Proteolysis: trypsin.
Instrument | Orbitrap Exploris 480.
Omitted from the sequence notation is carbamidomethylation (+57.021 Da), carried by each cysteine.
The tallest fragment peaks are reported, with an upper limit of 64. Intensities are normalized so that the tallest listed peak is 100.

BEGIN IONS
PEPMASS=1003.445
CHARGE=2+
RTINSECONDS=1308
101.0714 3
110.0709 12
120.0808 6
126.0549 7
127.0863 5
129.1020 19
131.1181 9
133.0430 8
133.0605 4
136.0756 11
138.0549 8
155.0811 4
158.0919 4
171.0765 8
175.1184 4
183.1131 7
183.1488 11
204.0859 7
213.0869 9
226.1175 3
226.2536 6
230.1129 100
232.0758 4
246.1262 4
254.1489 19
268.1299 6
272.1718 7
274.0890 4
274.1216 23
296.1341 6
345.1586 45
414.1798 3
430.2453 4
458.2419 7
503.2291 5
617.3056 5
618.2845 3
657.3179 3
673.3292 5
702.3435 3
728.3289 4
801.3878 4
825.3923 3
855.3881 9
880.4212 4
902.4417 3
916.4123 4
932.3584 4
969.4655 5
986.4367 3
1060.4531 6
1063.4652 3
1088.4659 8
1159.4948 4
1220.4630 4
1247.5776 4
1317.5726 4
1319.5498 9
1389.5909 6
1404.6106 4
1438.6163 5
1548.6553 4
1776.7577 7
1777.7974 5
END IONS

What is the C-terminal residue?
It is asparagine (N).

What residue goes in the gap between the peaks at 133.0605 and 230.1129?
Here the gap is 97.0524, a match for proline (P) with its residue mass of 97.0528.

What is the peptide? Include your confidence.
* LCALCAGDDQGLDKCVPN, 0.99

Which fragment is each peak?
Q immonium 101.0714, C(cam) immonium 133.0430, y1 133.0605, y2-NH3 213.0869, y2 230.1129, CA internal 232.0758, a2 246.1262, b2 274.1216, b3 345.1586, a4 430.2453, b4 458.2419, DKCV internal 503.2291, y5 617.3056, b7-H2O 728.3289, y8 902.4417, y12 1317.5726, y14 1548.6553, b16 1776.7577

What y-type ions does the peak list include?
y1, y2, y5, y8, y12 and y14.

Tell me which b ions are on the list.
b2, b3, b4 and b16.